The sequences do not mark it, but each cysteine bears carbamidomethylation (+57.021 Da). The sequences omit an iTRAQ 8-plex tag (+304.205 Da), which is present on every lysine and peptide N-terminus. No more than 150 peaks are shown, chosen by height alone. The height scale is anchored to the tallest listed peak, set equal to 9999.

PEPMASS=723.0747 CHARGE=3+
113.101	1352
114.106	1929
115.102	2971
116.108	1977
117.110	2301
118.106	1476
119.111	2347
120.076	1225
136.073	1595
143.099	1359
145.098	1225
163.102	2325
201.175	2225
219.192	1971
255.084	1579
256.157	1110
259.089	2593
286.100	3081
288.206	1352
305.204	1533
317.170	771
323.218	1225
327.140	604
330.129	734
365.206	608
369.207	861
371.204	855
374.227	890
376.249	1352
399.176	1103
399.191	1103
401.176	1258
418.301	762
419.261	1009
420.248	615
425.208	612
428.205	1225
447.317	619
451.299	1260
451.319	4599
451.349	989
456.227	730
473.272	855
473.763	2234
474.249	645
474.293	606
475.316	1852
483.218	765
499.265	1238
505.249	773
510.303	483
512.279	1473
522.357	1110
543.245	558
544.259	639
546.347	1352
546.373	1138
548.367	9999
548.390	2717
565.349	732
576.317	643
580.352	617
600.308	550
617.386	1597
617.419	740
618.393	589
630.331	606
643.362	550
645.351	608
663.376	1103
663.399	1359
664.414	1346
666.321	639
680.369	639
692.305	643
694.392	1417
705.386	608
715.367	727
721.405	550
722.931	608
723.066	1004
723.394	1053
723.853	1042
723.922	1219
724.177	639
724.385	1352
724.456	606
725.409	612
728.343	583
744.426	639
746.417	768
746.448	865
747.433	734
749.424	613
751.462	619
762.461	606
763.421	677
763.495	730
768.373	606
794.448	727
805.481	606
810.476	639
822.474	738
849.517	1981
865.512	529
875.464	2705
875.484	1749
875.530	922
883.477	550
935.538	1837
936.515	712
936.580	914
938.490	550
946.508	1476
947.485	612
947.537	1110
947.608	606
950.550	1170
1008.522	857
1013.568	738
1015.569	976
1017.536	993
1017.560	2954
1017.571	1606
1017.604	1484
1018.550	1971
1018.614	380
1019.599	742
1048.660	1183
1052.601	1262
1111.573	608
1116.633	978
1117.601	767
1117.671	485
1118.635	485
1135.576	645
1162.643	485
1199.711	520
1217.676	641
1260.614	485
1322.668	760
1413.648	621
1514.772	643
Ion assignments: 548.367 y2, 451.319 y1, 115.102 reporter, 1017.560 b8, 119.111 reporter, 117.110 reporter, 849.517 y5, 116.108 reporter, 114.106 reporter, 475.316 b2, 875.484 b6, 617.386 b4, 118.106 reporter, 946.508 b7, 663.399 y3, 113.101 reporter, 376.249 b1, 546.347 b3, 950.550 y6, 399.191 internal SVDP, 1116.633 b9, 746.448 b5, 330.129 internal AEE, 1217.676 b10, 447.317 a2, 762.461 y4, 618.393 b4 isotope
Peptide call: AVAAEEAAVTTSVDPK (high)
Modified residues: only the fixed ones
Molecular formula: C80[13C]14H159N23[15N]2O32
Calculated mass: 2166.1993 Da
Error: +1.4 ppm
Bonds covered: 15 of 15
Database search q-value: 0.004
Measured neutral mass: 2166.202 Da
Cleavage: one end was not made by the enzyme

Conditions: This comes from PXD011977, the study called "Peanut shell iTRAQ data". This one is from Arachis hypogaea. The sample: run type: fraction series; material: shell; extract: high-pH reversed-phase peptide fraction; itraq channels: mixed treatment conditions. Digestion: trypsin. Instrument of acquisition: TripleTOF 5600.